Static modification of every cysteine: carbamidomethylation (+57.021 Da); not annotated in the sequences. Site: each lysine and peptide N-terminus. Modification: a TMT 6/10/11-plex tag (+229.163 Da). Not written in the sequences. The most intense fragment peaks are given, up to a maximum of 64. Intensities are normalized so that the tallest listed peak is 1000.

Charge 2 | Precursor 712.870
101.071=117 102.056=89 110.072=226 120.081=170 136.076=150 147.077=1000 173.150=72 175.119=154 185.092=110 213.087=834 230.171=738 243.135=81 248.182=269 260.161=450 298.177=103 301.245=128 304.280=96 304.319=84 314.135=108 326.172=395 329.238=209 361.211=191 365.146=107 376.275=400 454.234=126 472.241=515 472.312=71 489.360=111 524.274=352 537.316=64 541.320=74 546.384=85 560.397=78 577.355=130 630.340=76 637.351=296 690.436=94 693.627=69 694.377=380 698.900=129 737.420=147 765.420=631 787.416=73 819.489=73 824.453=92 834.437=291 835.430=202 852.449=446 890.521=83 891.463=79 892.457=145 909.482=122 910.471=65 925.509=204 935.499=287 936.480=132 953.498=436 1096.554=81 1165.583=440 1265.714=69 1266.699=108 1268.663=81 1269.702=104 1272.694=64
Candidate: MYLGASTPDLQ
P(correct): 0.99
Could also be: none in contention
Elemental formula: C60[13C]4H102N13[15N]O20S
Theoretical neutral mass: 1423.7220 Da
Explained intensity: 61%
Bond coverage: 8 of 10
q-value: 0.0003
Source protein: Sulfiredoxin-1 (Srxn1, A6KHM1)
Location: 145-155
Organism: Rattus norvegicus
Observed mass: 1423.725 Da
Residues the ladder does not order: L3-G4, P8-D9
Peak labels: y1+ 147.077 | y2+ 260.161 | y4+ 472.241 | b1+ 361.211 | b2+ 524.274 | b4+ 694.377 | b5+ 765.420 | b6+ 852.449 | b7+ 953.498 | b9+ 1165.583 | y2-NH3+ 243.135 | y4-H2O+ 454.234 | b6-H2O+ 834.437 | a5+ 737.420 | a6+ 824.453 | a7+ 925.509 | int(PD-CO) 185.092 | int(PD) 213.087 | int(TPD) 314.135 | int(PDL) 326.172 | imm(Q) 101.071 | imm(Y) 136.076 | cleaved tag 230.171

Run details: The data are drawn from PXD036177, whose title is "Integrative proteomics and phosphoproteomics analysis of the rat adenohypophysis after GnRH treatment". The sample analysed here came from Rattus norvegicus. Digestion of the proteins employed trypsin. The instrument in this experiment was Q Exactive HF; ions were fragmented by HCD.